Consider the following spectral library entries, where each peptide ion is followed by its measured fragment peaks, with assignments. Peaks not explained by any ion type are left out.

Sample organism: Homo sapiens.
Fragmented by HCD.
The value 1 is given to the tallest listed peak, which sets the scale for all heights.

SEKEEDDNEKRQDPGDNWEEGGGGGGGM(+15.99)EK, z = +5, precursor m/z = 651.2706
(129.102,0.958) <y1-H2O>;
(130.086,0.111) <y1-NH3>;
(147.113,0.181) <y1>;
(159.092,1.000) <immonium W>;
(169.061,0.146) <int(EG-H2O)>;
(172.072,0.115) <int(GGG)>;
(187.072,0.112) <int(EG)>;
(189.087,0.287) <a2>;
(213.088,0.088) <int(DP)>;
(217.082,0.224) <b2>;
(229.094,0.099) <int(GGGG)>;
(241.082,0.175) <int(EE-H2O)>;
(258.145,0.154) <y2-H2O>;
(259.094,0.099) <int(EE)>;
(269.120,0.203) <y5++>;
(270.108,0.226) <int(DPG)>;
(276.156,0.116) <y2>;
(297.632,0.313) <y6++>;
(326.142,0.253) <y7++>;
(345.648,0.130) <y8-H2O++>;
(354.653,0.183) <y8++>;
(383.165,0.110) <y9++>;
(384.151,0.333) <int(PGDN)>;
(416.215,0.114) <y4-CH4SO>;
(423.192,0.097) <y3>;
(456.210,0.096) <b4-H2O>;
(473.235,0.228) <y5-CH4SO>;
(474.220,0.095) <b4>;
(480.213,0.334) <y4>;
(528.290,0.089) <int(NEKR)>;
(530.257,0.348) <y6-CH4SO>;
(535.231,0.308) <b13+++>;
(537.233,0.786) <y5>;
(587.278,0.409) <y7-CH4SO>;
(594.255,0.740) <y6>;
(624.935,0.117) <b16+++>;
(644.302,0.223) <y8-CH4SO>;
(662.945,0.254) <b17+++>;
(701.323,0.186) <y9-CH4SO>;
(708.298,0.350) <y8>;
(718.288,0.118) <b6>;
(724.973,0.104) <b18+++>;
(725.308,0.182) <b18+++ M+1>;
(758.341,0.294) <y10-CH4SO>;
(765.318,0.199) <y9>;
(802.344,0.388) <b13++>;
(822.341,0.274) <y10>;
(833.316,0.146) <b7>;
(928.389,0.114) <b16-NH3++>;
(933.368,0.095) <y11-H2O>;
(936.897,0.094) <b16++>;
(937.394,0.137) <b16++ M+1>;
(951.382,0.114) <y11>;
(993.913,0.105) <b17++>;
(994.416,0.140) <b17++ M+1>
Estimated confidence: 0.99